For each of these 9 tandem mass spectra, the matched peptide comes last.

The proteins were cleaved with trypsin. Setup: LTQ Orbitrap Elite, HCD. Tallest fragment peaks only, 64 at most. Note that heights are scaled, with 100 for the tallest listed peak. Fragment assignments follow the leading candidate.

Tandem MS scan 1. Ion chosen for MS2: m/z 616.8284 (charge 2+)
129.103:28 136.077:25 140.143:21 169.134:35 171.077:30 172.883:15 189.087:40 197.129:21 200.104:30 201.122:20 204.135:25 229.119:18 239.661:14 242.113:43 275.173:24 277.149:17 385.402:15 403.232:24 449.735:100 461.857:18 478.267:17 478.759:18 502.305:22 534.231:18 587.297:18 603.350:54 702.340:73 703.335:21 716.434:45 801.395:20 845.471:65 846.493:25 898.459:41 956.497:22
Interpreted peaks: y2 (204.135), y3 (275.173), y4 (403.232), y5 (502.305), y6 (603.350), y7 (716.434), y8 (845.471), b2 (189.087), y1-H2O (129.103), y9-NH3 (956.497), y9-H2O++ (478.267), y9-NH3++ (478.759), b2-H2O (171.077), b3-H2O (242.113), internal AQ (200.104), internal TV (201.122)
Interpretation: TSAQEITVQAGK
Confidence: 99%
Other possibilities: none close
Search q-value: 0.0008 | Neutral mass: 1231.642 Da

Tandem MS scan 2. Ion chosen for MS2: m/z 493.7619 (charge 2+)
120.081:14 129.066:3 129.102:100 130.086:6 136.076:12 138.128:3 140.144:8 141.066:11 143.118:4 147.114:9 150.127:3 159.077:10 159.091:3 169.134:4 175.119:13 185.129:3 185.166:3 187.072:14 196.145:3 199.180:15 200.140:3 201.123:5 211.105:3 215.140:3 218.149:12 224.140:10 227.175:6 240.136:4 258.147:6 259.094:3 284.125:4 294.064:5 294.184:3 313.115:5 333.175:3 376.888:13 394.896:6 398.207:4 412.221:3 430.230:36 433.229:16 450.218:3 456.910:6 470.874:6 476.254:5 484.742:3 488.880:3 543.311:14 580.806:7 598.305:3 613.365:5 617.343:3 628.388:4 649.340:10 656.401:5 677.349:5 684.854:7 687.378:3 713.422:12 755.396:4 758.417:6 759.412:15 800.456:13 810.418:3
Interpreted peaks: y1 (147.114), y2 (218.149), y3 (333.175), y4 (430.230), y5 (543.311), y6 (656.401), y7 (713.422), y8 (800.456), b2 (187.072), y1-H2O (129.102), y1-NH3 (130.086), y2-H2O (200.140), y2-NH3 (201.123), y4-H2O (412.221), b4-H2O (313.115), a2 (159.077), internal SGL-H2O (240.136), internal SGL (258.147), internal PDA (284.125)
Interpretation: ADSGLLPDAK
Confidence: 99%
Other possibilities: none close
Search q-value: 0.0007 | Neutral mass: 985.509 Da

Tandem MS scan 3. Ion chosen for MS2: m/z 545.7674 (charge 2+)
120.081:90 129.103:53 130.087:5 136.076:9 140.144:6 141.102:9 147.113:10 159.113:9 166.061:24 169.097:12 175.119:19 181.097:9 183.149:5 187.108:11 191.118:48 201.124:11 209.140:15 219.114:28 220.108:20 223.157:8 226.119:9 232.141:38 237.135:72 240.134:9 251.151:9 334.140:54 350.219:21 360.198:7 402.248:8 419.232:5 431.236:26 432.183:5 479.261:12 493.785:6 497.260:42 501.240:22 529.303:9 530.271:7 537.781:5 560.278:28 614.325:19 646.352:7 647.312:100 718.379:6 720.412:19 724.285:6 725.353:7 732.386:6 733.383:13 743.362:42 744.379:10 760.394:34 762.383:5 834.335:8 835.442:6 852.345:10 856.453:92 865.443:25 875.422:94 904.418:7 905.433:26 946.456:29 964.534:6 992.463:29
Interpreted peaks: y1 (175.119), y2 (232.141), y4 (402.248), y7 (732.386), y9 (904.418), b2 (187.108), b2-H2O (169.097), b3-H2O (226.119), a2 (159.113)
Interpretation: VSGDSGWAVGR
Confidence: 90%
Other possibilities: none close
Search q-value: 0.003 | Neutral mass: 1089.520 Da

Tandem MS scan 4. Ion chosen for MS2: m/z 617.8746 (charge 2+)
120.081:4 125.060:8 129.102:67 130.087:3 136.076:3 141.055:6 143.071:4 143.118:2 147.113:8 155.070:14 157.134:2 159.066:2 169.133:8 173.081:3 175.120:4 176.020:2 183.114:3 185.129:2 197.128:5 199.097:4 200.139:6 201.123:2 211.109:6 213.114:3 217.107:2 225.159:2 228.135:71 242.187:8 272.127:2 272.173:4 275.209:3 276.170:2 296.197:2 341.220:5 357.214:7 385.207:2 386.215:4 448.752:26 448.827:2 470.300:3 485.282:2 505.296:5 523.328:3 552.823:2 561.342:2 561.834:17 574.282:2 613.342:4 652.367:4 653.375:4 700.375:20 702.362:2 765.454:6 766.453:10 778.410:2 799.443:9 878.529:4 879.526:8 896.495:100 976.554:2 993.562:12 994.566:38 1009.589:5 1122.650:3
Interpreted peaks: y1 (147.113), y2 (275.209), y4 (523.328), y5 (652.367), y6 (765.454), y7 (878.529), y8 (993.562), b2 (242.187), b3 (357.214), b4 (470.300), y1-H2O (129.102), y1-NH3 (130.087), y9-NH3++ (552.823), b2-NH3 (225.159), imm F (120.081)
Interpretation: LKDILETFKK
Confidence: 90%
Other possibilities: none close
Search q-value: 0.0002 | Neutral mass: 1233.735 Da

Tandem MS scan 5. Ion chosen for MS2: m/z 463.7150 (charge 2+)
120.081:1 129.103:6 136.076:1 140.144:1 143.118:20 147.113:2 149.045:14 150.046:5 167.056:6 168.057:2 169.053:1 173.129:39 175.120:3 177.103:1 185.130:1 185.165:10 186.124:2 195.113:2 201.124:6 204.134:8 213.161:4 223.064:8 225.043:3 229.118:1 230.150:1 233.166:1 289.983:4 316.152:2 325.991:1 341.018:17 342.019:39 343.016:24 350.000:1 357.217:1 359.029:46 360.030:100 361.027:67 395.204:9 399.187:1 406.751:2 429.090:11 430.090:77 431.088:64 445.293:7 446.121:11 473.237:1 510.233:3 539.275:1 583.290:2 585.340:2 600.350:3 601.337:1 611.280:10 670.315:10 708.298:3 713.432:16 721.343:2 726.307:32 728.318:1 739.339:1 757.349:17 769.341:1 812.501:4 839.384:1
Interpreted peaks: y1 (175.120), y3 (395.204), y4 (510.233), y5 (611.280), y6 (726.307), y7 (839.384), b2 (201.124), b3 (316.152), y6-H2O (708.298), b4-H2O (399.187), a2 (173.129), imm Y (136.076)
Interpretation: SLDTDGYR
Confidence: 90%
Other possibilities: none close
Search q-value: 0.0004 | Neutral mass: 925.415 Da

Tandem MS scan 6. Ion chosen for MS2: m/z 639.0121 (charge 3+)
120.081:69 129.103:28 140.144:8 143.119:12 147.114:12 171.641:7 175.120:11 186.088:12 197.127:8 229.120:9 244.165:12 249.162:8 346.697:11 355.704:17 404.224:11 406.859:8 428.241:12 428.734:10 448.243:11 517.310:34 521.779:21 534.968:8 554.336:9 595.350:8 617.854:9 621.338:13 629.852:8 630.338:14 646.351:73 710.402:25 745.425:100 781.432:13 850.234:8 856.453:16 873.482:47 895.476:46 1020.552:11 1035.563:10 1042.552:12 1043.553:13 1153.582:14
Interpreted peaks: y1 (175.120), y3 (404.224), y4 (517.310), y5 (646.351), y6 (745.425), y7 (873.482), y8 (1020.552), b8 (710.402), b8++ (355.704), b9 (781.432), b10 (895.476), b10++ (448.243), b11 (1042.552), b11++ (521.779), y7-NH3 (856.453), y7-H2O++ (428.241), y7-NH3++ (428.734), b7-H2O (621.338), b8-H2O++ (346.697), b12-NH3 (1153.582), internal AN (186.088), internal VE (229.120), imm F (120.081), b11 isotope (1043.553)
Interpretation: GRPGLGTAANFQVEIQTR
Confidence: 99%
Other possibilities: none close
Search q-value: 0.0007 | Neutral mass: 1914.014 Da

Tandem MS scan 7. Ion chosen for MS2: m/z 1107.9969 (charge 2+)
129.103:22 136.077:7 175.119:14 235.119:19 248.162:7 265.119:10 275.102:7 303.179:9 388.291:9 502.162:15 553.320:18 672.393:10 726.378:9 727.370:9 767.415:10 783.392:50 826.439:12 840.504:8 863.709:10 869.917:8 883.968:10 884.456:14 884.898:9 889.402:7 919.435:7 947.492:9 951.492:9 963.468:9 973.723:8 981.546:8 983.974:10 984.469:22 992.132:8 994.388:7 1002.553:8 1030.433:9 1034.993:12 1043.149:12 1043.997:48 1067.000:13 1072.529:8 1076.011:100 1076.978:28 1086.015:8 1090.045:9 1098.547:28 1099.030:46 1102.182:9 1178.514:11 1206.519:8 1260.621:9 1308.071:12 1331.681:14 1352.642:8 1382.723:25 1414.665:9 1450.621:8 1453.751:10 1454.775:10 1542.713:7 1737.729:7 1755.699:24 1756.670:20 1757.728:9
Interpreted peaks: y1 (175.119), y3 (303.179), y5 (553.320), y7 (767.415), y9 (981.546), y13++ (726.378), b5 (502.162), b16-H2O (1757.728)
Interpretation: (pyro)-QDAGM(ox)FDVSHM(ox)TIVDLHGAR
Confidence: 90%
Other possibilities: none close
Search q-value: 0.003 | Neutral mass: 2213.979 Da

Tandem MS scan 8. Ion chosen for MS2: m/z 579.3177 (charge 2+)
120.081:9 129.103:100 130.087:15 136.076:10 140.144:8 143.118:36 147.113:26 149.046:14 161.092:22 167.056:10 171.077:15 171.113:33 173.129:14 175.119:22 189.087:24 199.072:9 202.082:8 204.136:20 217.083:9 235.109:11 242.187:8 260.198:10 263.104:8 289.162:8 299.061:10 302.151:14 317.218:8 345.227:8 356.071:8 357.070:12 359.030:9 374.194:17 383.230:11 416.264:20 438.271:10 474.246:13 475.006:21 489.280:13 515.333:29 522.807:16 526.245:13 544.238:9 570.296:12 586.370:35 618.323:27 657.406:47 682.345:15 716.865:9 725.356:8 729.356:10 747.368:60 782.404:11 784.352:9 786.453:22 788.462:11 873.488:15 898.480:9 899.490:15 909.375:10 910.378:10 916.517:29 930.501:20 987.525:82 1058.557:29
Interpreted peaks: y1 (175.119), y3 (345.227), y4 (416.264), y5 (515.333), y6 (586.370), y7 (657.406), y8 (786.453), y9 (873.488), y10 (930.501), y11 (987.525), y12 (1058.557), b2 (171.113), a2 (143.118), internal GGS (202.082)
Interpretation: VAGGSEAAVAAVR
Confidence: 99%
Other possibilities: none close
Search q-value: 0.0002 | Neutral mass: 1156.621 Da

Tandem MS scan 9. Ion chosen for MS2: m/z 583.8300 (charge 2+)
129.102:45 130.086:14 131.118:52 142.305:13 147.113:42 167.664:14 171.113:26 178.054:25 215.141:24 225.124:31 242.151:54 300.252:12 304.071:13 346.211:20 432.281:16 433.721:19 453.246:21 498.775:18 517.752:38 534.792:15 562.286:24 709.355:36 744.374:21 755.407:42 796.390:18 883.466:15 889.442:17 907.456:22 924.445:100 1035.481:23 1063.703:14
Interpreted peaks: y1 (147.113), y4 (432.281), y7 (755.407), y8 (883.466), y9++ (498.775), b2 (171.113), b9 (907.456), y1-H2O (129.102), y1-NH3 (130.086), y8-NH3++ (433.721)
Interpretation: VAIQHADTAIK
Confidence: 99%
Other possibilities: none close
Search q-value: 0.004 | Neutral mass: 1165.645 Da